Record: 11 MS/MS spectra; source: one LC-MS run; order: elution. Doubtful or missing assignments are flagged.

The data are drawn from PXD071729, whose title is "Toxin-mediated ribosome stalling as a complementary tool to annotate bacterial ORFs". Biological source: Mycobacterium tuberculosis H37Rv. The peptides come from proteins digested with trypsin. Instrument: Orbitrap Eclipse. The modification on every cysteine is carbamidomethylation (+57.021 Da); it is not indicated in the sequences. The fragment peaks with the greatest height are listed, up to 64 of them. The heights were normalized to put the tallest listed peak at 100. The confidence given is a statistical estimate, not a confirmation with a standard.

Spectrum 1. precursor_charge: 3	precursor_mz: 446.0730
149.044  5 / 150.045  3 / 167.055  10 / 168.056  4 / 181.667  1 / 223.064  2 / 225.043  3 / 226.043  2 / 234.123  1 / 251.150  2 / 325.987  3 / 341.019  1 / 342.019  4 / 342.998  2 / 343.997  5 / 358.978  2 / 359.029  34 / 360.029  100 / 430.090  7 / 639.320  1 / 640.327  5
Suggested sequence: unknown

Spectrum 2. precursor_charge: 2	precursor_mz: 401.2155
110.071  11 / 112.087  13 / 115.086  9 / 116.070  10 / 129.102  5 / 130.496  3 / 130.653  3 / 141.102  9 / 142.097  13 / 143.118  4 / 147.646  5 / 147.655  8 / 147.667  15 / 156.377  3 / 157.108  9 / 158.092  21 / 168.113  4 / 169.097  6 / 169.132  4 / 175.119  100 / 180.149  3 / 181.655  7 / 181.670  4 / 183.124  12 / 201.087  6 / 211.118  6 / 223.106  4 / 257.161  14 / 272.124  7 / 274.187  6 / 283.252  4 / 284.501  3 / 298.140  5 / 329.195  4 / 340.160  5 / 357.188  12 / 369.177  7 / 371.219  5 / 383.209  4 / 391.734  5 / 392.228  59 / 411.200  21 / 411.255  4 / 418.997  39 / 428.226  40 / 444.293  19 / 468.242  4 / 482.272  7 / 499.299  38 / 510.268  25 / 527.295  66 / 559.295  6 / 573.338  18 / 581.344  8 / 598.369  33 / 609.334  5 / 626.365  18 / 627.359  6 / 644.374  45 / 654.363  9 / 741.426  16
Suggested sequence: unassigned

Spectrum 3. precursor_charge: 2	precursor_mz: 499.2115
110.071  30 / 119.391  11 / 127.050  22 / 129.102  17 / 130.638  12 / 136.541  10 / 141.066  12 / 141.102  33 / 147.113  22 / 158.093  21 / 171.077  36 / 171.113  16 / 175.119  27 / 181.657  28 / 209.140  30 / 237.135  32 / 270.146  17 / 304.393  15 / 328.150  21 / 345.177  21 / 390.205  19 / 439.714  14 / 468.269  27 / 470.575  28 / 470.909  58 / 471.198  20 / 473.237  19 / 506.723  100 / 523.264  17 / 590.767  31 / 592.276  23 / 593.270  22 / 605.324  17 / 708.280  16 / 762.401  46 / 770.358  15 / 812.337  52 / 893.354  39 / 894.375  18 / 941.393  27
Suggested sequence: NACEQGYR
Confidence: 0.65
Close rivals: none
Labelled peaks:
a2	158.093
y1	175.119
y4	523.264
y6	812.337

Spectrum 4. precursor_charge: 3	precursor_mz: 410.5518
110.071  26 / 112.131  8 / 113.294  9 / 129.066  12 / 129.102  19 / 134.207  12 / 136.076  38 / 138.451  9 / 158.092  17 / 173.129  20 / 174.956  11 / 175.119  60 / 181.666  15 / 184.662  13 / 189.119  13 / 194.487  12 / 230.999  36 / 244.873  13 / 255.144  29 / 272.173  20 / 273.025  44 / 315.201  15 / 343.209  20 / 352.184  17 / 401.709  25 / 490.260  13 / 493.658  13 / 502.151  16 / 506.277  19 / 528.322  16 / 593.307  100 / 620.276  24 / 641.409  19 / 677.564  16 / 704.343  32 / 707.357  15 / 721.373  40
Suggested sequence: unknown

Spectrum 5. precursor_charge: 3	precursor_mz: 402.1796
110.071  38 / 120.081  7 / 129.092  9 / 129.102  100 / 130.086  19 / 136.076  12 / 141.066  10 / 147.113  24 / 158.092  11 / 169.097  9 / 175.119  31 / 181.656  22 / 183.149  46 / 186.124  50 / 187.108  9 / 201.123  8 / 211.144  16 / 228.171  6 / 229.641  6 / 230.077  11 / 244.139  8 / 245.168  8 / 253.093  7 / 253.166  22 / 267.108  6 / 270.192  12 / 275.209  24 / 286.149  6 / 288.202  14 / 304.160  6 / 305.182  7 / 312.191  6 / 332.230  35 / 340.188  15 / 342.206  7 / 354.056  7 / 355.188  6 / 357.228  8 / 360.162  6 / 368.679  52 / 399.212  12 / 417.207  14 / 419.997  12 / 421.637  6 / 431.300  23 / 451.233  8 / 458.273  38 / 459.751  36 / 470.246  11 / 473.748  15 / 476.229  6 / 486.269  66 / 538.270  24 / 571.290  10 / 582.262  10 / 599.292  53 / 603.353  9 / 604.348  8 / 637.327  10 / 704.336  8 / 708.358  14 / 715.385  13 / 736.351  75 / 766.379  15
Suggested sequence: ADDHEYAVER
Confidence: 0.55
Close rivals: none
Labelled peaks:
imm H	110.071
imm Y	136.076
y1-NH3	158.092
y1	175.119
y2-H2O	286.149
y2	304.160
y5	637.327
y6	766.379
Likely co-fragmented peptide: RQNAEHPIEVVGKK/4 at m/z 401.98, with y1 147.113, y2 275.209, y3 332.230, b3 399.212, y4 431.300, b4 470.246, b5 599.292, b6 736.351

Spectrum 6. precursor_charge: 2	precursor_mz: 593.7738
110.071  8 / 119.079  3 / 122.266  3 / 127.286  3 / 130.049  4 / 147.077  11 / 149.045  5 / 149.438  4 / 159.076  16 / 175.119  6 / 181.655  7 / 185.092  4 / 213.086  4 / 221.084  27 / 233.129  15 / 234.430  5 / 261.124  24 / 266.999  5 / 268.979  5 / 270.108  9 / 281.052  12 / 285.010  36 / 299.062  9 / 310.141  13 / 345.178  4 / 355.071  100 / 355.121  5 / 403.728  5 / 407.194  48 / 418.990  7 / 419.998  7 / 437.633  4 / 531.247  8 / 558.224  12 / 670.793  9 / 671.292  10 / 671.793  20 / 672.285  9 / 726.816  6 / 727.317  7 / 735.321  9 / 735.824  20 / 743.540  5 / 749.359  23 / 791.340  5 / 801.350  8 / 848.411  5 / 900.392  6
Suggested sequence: unknown

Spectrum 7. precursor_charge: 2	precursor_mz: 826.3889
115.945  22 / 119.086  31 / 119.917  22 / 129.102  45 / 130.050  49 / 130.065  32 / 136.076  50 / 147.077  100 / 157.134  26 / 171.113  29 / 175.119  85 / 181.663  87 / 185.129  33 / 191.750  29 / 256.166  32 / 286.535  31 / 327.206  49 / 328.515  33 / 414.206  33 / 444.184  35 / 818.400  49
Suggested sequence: unknown

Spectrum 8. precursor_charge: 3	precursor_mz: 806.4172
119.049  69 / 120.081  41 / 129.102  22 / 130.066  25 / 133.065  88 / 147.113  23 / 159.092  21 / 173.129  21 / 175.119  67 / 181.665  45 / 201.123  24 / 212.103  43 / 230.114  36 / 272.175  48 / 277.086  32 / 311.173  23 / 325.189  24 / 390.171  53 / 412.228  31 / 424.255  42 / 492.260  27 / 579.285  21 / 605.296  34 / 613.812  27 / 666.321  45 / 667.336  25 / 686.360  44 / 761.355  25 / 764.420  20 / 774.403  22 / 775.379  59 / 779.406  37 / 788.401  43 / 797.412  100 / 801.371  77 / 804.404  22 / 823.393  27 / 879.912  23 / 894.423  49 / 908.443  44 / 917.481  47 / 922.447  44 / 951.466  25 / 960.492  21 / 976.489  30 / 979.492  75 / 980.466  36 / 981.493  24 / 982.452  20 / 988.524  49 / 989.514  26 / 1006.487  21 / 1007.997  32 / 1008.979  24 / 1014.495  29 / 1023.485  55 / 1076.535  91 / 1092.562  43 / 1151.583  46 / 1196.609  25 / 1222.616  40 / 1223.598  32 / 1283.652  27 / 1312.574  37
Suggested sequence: QVKPTNADVGSEVIAEISSGPYR
Confidence: 0.90
Close rivals: none
Modifications: none; Error: +2.6 ppm; Protein match: Uncharacterized protein Rv1278 (Rv1278, P9WM41)
Labelled peaks:
y1	175.119
y4	492.260
y5	579.285
b12-NH3++	605.296
b12++	613.812
y6	666.321
y7	779.406
y8	908.443
y9	979.492
y10	1092.562

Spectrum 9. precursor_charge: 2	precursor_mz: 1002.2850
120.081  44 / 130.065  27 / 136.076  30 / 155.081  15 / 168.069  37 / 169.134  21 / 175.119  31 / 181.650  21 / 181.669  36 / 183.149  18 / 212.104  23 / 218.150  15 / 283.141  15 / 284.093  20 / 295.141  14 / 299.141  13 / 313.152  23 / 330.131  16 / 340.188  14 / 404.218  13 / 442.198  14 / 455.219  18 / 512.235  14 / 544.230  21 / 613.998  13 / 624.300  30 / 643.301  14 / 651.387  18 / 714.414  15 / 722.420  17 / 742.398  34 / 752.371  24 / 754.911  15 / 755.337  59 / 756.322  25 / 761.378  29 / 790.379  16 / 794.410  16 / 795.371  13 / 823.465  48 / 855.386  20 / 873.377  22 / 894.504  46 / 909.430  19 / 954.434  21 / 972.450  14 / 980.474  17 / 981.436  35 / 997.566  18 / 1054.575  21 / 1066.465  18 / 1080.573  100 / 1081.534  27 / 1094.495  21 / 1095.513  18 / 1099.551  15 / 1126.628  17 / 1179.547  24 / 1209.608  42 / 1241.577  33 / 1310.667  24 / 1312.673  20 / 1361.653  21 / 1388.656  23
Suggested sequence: unassigned
Several fragments fit a peptide of similar m/z: VDDVDVTEVIIATDPNTEGEATATYLVR/3 at m/z 1002.83, with y1 175.119, b3 330.131, y6 722.420, y7 823.465, y8 894.504, b9 972.450, y10 1080.573, y11 1209.608, y12 1310.667

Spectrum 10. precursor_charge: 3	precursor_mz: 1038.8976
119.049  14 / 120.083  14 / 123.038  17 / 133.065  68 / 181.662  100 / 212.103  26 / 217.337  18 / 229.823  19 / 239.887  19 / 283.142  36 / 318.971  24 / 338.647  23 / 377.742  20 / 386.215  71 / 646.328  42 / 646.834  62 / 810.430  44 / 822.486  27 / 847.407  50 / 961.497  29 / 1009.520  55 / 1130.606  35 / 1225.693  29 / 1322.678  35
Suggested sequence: no reliable match

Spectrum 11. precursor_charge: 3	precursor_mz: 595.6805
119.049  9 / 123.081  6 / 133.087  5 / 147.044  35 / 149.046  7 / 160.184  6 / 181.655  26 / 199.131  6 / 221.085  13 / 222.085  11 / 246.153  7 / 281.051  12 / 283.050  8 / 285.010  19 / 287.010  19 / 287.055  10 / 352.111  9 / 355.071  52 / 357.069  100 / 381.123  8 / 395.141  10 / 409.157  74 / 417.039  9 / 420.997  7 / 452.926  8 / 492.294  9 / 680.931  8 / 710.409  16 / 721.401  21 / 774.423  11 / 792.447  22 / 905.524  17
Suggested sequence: VAPLSVAELLATQVFAR
Confidence: 0.90
Close rivals: none
Modifications: none; Error: +0.0 ppm; Protein match: ATP-dependent helicase DinG (dinG, P9WMR5)
Labelled peaks:
y2	246.153
y4	492.294
y6	721.401
y7-H2O	774.423
y7	792.447
y8	905.524